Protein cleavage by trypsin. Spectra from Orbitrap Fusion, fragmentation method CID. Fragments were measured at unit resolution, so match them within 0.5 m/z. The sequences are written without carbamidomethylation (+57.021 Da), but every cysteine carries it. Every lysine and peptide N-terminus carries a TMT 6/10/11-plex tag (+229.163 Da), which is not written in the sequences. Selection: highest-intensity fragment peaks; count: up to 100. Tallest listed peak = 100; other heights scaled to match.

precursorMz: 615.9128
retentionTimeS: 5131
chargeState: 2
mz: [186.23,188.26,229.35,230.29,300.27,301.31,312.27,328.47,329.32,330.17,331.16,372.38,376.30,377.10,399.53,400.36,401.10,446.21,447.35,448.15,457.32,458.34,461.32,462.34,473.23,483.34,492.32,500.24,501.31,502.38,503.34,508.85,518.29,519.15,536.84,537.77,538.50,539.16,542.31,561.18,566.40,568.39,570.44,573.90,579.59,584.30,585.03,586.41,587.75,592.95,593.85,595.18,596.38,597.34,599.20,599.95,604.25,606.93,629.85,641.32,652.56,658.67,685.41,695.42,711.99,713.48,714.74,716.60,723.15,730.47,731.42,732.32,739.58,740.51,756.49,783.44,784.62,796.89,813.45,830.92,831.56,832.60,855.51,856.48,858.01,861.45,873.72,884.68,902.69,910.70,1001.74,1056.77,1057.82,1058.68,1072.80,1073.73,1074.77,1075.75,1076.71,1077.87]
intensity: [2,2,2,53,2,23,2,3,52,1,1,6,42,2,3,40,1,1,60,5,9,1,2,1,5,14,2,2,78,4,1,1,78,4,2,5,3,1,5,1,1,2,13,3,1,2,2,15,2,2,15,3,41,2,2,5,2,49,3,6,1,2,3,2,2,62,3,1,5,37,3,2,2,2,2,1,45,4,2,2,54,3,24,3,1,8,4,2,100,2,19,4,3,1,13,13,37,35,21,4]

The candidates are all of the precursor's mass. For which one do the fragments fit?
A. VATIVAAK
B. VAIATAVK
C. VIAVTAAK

Answer: A
The matched b and y ions number 12 for A, 9 for B and 8 for C.

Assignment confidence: 0.99
Identified fragments: {"376.30": "y1", "447.35": "y2", "518.29": "y3", "730.47": "y5", "831.56": "y6", "902.69": "y7", "329.32": "b1", "400.36": "b2", "501.31": "b3", "713.48": "b5", "784.62": "b6", "855.51": "b7", "483.34": "b3-H2O", "596.38": "b4-H2O", "301.31": "a1", "372.38": "a2", "473.23": "a3", "586.41": "a4", "756.49": "a6", "606.93": "precursor-H2O++", "377.10": "y1 M+1", "448.15": "y2 M+1", "502.38": "b3 M+1", "519.15": "y3 M+1", "597.34": "b4-H2O M+1", "731.42": "y5 M+1", "832.60": "y6 M+1", "856.48": "b7 M+1"}